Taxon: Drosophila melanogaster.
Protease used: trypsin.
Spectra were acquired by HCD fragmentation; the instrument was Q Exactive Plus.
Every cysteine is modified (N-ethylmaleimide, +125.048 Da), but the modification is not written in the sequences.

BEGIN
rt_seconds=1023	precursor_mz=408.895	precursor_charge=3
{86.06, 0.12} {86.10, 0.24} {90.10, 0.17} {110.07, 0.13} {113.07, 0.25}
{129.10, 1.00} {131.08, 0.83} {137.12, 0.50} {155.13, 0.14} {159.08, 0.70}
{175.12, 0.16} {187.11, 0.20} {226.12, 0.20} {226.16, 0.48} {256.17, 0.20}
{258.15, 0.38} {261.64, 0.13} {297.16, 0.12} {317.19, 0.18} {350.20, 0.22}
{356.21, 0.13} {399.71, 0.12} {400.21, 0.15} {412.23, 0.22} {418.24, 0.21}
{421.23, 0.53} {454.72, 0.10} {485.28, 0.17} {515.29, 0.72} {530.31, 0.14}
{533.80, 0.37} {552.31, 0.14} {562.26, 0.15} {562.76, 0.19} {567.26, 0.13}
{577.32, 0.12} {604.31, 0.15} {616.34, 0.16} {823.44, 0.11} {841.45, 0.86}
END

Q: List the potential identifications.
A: ASPKPQTPTAAR
Confidence: confident
Alternative assignments: none

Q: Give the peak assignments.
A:
| m/z | ion |
|---|---|
| 131.08 | a2 |
| 159.08 | b2 |
| 175.12 | y1 |
| 226.12 | int(PQ) |
| 226.16 | int(PK) |
| 258.15 | y5++ |
| 317.19 | y3 |
| 356.21 | y10+++ |
| 412.23 | y8-H2O++ |
| 418.24 | y4 |
| 421.23 | y8++ |
| 485.28 | y9++ |
| 515.29 | y5 |
| 533.80 | y10++ |
| 552.31 | int(PKPQT) |
| 577.32 | y11++ |
| 616.34 | y6 |
| 823.44 | y8-H2O |
| 841.45 | y8 |